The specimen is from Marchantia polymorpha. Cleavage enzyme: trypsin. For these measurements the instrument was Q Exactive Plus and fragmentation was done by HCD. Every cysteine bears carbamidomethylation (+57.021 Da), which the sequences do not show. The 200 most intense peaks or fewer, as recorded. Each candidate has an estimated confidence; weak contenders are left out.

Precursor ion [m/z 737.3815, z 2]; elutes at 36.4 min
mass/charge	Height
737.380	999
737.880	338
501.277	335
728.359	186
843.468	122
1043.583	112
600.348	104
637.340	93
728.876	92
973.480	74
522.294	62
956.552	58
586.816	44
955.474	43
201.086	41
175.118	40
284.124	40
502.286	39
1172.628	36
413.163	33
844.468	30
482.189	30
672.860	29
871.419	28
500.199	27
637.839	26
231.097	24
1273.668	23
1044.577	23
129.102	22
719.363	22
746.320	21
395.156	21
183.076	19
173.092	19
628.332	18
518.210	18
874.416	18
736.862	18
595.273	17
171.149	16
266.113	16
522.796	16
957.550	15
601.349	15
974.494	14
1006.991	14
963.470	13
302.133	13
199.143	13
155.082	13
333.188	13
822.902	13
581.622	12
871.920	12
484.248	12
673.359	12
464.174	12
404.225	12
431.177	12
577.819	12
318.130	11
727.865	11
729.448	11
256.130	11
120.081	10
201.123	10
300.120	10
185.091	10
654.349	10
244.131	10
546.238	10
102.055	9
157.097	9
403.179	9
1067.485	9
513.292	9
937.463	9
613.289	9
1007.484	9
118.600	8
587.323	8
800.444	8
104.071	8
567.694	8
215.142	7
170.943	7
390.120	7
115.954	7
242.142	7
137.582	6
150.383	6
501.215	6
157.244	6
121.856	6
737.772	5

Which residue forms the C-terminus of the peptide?
Arginine [R].

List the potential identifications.
EATESLDKVPAGTR [firm, 99%]

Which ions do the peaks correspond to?
102.055 = a1, 173.092 = a2, 175.118 = y1, 183.076 = b2-H2O, 201.086 = b2, 201.123 = internal-SL, 231.097 = internal-TE, 244.131 = internal-DK, 284.124 = b3-H2O, 300.120 = internal-TES-H2O, 302.133 = b3, 318.130 = internal-TES, 333.188 = y3, 403.179 = a4, 404.225 = y4, 413.163 = b4-H2O, 431.177 = b4, 484.248 = y5-NH3, 500.199 = b5-H2O, 501.277 = y5, 513.292 = y10-H2O++, 518.210 = b5, 522.294 = y10++, 522.796 = y10++ M+1, 586.816 = y11++, 587.323 = y11++ M+1, 600.348 = y6, 601.349 = y6 M+1, 613.289 = b6-H2O, 628.332 = y12-H2O++, 637.340 = y12++, 637.839 = y12++ M+1, 672.860 = y13++, 673.359 = y13++ M+1, 737.380 = parent++, 737.880 = parent++ M+1, 746.320 = b7, 843.468 = y8, 844.468 = y8 M+1, 874.416 = b8, 955.474 = b9-H2O, 956.552 = y9, 957.550 = y9 M+1, 973.480 = b9, 1043.583 = y10, 1172.628 = y11, 1273.668 = y12

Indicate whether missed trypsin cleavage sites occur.
1 altogether: after K8.

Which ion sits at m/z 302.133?
m/z 302.133 represents b3, namely the first 3 residues (EAT), charge 1+.

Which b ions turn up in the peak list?
b2, b3, b4, b5, b7, b8 and b9.

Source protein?
4-hydroxy-3-methylbut-2-en-1-yl diphosphate synthase (ferredoxin), chloroplastic (AXG93_4874s1380, A0A176WGN2), residues 512 to 525.